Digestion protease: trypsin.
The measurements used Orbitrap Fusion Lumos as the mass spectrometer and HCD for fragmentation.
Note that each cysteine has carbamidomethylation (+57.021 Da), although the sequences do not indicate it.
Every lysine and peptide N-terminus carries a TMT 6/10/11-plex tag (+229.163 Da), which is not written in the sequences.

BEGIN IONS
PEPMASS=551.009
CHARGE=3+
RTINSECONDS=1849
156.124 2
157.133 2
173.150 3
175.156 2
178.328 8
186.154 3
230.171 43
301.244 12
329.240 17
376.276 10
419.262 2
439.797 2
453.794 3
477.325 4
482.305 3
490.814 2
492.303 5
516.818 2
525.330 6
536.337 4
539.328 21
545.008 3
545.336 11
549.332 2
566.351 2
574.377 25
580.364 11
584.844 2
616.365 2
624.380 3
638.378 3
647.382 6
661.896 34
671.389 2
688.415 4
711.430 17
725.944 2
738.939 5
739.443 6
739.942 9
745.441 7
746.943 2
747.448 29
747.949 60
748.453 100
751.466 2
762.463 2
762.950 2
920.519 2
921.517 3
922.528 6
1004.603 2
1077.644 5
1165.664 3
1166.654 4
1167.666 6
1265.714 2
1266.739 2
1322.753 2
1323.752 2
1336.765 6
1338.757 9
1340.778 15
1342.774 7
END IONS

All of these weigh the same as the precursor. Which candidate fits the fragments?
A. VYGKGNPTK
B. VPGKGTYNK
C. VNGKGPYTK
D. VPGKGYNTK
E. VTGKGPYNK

Answer: A
b and y ions that find a matching peak: 14 for A, 4 for B, 5 for C, 5 for D and 4 for E.

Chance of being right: 99%
Peak labels: tag ion = 230.171, y8^2+ = 661.896, y3 = 574.377, b6^2+ = 539.328, b1 = 329.240, a1 = 301.244, precursor-NH3^3+ = 545.336, y7^2+ = 580.364, y1 = 376.276, y5 = 745.441, b2 = 492.303, b6 = 1077.644, y2 = 477.325, y4 = 688.415, b8^2+ = 638.378, precursor-H2O^3+ = 545.008, b5^2+ = 482.305, b4^2+ = 453.794, y4-NH3 = 671.389